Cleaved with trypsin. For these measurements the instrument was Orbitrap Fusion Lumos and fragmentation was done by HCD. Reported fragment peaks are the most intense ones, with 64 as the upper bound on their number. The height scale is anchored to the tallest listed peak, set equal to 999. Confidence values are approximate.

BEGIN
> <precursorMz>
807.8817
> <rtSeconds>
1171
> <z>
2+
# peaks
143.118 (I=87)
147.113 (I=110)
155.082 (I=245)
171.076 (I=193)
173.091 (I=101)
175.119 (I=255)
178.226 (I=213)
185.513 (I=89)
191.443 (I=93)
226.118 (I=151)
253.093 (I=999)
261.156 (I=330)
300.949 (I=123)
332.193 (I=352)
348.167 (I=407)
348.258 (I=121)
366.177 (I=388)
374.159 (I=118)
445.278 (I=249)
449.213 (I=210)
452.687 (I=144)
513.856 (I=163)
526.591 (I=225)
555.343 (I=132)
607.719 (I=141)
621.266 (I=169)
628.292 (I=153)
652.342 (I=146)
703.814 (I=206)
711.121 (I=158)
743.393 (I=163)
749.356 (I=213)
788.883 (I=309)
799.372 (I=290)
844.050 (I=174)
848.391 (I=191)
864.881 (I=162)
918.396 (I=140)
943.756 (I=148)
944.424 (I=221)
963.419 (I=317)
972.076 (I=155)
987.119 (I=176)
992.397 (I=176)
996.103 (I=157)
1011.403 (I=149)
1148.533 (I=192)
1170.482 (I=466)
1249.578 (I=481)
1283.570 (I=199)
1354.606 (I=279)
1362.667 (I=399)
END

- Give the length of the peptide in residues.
  The peptide has 14 residues.

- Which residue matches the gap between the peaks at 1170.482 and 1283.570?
  Observed 113.088, residue mass 113.084, matched to leucine or isoleucine (L/I).

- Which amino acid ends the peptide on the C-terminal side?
  Lysine, K.

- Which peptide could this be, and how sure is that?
  HDITGKDC[Carbamidomethyl]QDIANK
Estimated confidence: high, 99%
Not ruled out: none found

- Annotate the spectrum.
  y_1 147.113 | b_2 253.093 | y_2 261.156 | y_3 332.193 | b_3-H2O 348.167 | b_3 366.177 | y_4 445.278 | b_4-H2O 449.213 | b_6 652.342 | b_7-H2O 749.356 | precursor-NH3 2+ 799.372 | y_7 848.391 | y_8 963.419 | y_10 1148.533 | b_10 1170.482 | y_11 1249.578 | b_11 1283.570 | b_12 1354.606 | y_12 1362.667

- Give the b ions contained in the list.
  b2, b3, b6, b10, b11 and b12.